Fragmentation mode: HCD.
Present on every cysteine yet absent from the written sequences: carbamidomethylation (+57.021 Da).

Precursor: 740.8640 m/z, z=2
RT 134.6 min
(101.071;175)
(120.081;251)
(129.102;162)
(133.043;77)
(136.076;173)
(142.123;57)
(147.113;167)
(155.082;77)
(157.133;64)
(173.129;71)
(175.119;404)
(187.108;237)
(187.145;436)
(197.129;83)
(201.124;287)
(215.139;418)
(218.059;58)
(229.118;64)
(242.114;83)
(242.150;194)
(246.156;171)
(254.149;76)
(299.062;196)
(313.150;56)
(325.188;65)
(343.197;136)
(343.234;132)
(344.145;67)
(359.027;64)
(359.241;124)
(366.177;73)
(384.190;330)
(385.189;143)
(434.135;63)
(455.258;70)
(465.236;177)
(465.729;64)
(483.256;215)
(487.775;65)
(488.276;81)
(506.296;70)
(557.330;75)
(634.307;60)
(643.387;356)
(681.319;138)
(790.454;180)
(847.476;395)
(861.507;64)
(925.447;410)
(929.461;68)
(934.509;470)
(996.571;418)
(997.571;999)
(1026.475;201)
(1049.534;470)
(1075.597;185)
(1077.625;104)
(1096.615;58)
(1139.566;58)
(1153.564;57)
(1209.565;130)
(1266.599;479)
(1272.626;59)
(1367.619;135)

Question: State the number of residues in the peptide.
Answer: Number of residues: 14.

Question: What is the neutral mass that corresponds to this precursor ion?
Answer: A neutral mass of 1479.713 Da follows from (m/z − 1.00728) × 2.

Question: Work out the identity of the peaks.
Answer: 120.08 -> imm F | 133.04 -> imm C(cam) | 175.12 -> y1 | 187.15 -> a2 | 197.13 -> b2-H2O | 215.14 -> b2 | 246.16 -> y2 | 254.15 -> b3-H2O | 359.24 -> y3 | 434.14 -> int TGCD | 643.39 -> y6 | 790.45 -> y7 | 847.48 -> y8 | 934.51 -> y9 | 1049.53 -> y10 | 1209.57 -> y11 | 1266.60 -> y12

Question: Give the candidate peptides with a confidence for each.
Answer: ITGCDSGFGNLLAR (confident)

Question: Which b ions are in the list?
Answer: b2.

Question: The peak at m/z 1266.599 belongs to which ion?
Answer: m/z 1266.599: y12, the last 12 residues (GCDSGFGNLLAR), charge 1+.